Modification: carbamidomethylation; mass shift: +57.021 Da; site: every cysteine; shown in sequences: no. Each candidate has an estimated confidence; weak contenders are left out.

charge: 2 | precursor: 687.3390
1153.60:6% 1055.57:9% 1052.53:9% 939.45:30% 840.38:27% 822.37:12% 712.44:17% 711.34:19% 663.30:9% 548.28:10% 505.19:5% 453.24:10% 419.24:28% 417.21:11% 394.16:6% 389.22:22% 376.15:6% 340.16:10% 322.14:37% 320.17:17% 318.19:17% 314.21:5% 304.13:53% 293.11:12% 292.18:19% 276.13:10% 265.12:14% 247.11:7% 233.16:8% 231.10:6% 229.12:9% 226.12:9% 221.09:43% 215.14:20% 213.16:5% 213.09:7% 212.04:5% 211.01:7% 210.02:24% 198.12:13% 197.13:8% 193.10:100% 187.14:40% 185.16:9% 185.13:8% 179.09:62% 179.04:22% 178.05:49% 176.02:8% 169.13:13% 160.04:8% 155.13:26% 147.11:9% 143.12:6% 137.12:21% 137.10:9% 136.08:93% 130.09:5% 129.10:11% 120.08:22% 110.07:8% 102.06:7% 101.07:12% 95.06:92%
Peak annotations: y(1) +K[Label:13C(6)15N(2)] 155.13 | y(2) +Y 318.19 | y(3) +T 419.24 | y(4) +E 548.28 | y(5) +Y 711.34 | y(6) +E 840.38 | y(7) +V 939.45 | y(8) +L 1052.53 | b(2) +GY 221.09 | b(3) +T 322.14 | y(1)-18 137.12 | y(6)-18 822.37 | b(3)-18 304.13 | b(4)-18 417.21 | a(2) 193.10 | int(LV-28) 185.16 | int(TL-28) 187.14 | int(TL-18) 197.13 | int(ET-18) 213.09 | int(LV) 213.16 | int(TL) 215.14 | int(VE) 229.12 | int(ET) 231.10 | int(YT-18) 247.11 | int(YT) 265.12 | int(EY) 293.11 | int(TLV) 314.21 | int(YET-18) 376.15 | int(YET) 394.16 | immonium E 102.06 | immonium Y 136.08
Top hit: GYTLVEYETYK[Label:13C(6)15N(2)], near certain
Modifications: a heavy SILAC label on K11
Error: -0.5 ppm
Protein: RNA-binding protein 8A (RBM8A, Q9Y5S9)
Position in protein: 115-125
Organism: Homo sapiens
Measured neutral mass: 1372.663 Da
Residues whose order the peaks leave open: G1-Y2

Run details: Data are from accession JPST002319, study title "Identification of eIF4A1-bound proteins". The specimen is from Homo sapiens. Sample details: strain: HEK293; material: cells; extract: streptavidin pulldown; silac mix: light naive cells vs heavy SBP-tagged eIF4A1-expressing cells. Digestion of the proteins employed trypsin. Instrument = Q Exactive.